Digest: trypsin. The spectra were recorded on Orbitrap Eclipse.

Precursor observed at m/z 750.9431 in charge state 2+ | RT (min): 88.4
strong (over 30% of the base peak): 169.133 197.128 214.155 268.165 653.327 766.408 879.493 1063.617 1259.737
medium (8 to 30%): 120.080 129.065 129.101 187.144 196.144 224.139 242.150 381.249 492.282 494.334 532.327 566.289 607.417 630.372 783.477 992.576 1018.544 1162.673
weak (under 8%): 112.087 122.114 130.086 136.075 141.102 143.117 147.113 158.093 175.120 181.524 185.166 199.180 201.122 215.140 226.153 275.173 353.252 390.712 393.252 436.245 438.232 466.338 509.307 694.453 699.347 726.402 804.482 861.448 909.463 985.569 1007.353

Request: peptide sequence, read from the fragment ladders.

Taking the precursor at m/z 750.9431 with its charge of 2+, we get a neutral mass of 1499.872 Da.

y series, reading in from the C-terminus, initial value water plus a proton (19.018):
y1 147.113: +128.095 = K
y2 275.173: +128.060 = Q
y3 438.232: +163.059 = Y
y4 566.289: +128.057 = Q
y5 653.327: +87.038 = S
y6 766.408: +113.081 = L/I
y7 879.493: +113.085 = L/I
y8 992.576: +113.083 = L/I
y9 1063.617: +71.041 = A
y10 1162.673: +99.056 = V
y11 1259.737: +97.064 = P
The gap from the last y ion to the whole peptide (MH+) is 241.14, which corresponds to a gap that may be L/I + Q (this step gives no order)

The b ladder begins at 1.007 (a proton) and is read from the N-terminus:
b2 242.150: +241.143 = a gap that may be L/I + Q (this step gives no order)
b ion 509.307: +267.157 = an unassigned stretch

The steps fix {241.143}PVALLLSQYQK, where a mass stands for residues that they leave open. L stands for leucine or isoleucine, which have the same mass.

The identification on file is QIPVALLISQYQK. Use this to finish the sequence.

QI accounts for the 241.143 gap (calc. 241.143).
The whole peptide comes to 1499.871 Da, against 1499.872 measured.

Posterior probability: 99%
Marked peaks: y11 1259.737 | a2 214.155 | y9 1063.617 | PV internal 197.128 | y7 879.493 | y6 766.408 | PV-28 internal 169.133 | y5 653.327 | PVA internal 268.165 | y8 992.576 | PVALL internal 494.334 | y11^2+ 630.372 | b2 242.150 | IPVA internal 381.249 | y1-18 129.101 | b2-18 224.139 | y10 1162.673 | PVALLI internal 607.417 | b5-17 492.282 | y4 566.289 | imm Y 136.075 | y3 438.232 | y1 147.113 | y2 275.173 | b5 509.307 | y1-17 130.086 | IS internal 201.122